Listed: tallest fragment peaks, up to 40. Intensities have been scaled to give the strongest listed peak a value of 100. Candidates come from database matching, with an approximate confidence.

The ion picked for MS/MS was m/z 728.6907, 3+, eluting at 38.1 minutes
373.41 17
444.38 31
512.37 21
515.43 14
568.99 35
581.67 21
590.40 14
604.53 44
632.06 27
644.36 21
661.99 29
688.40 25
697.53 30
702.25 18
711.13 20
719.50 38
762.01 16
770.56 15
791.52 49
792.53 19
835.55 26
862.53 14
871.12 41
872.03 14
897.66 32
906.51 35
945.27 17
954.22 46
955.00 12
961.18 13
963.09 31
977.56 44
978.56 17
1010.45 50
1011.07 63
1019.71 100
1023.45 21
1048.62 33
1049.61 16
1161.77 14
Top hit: GMKEEDM(ox)SVIADAFEAALIK (prob. 50%); alternatively GM(ox)KEEDMSVIADAFEAALIK (prob. 45%)
Peak identities (top candidate): 1019.71: b19++ | 791.52: y7 | 604.53: b11++ | 977.56: y9 | 871.12: b16++ | 906.51: b17++ | 568.99: b10++ | 1048.62: y10 | 897.66: b17-H2O++ | 963.09: b18++ | 444.38: y4 | 697.53: b13++ | 661.99: b12++ | 835.55: b15++ | 688.40: b13-H2O++ | 644.36: y6 | 512.37: b9++ | 1023.45: b9 | 581.67: y11++ | 792.53: y7 M+1 | 978.56: y9 M+1 | 373.41: y3 | 762.01: b14-H2O++ | 1049.61: y10 M+1 | 515.43: y5 | 862.53: y8 | 1161.77: y11

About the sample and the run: Species sampled: Eubacterium limosum. The sample: strain: ATCC 8486; genome: CP019962.1; material: cells; treatment: gamma-butyrobetaine as growth substrate; dose: 50 mM; medium: defined anaerobic low salt medium. The enzyme used for digestion was trypsin. Source instrument: Orbitrap Fusion. Fragment tolerance: 0.5 m/z.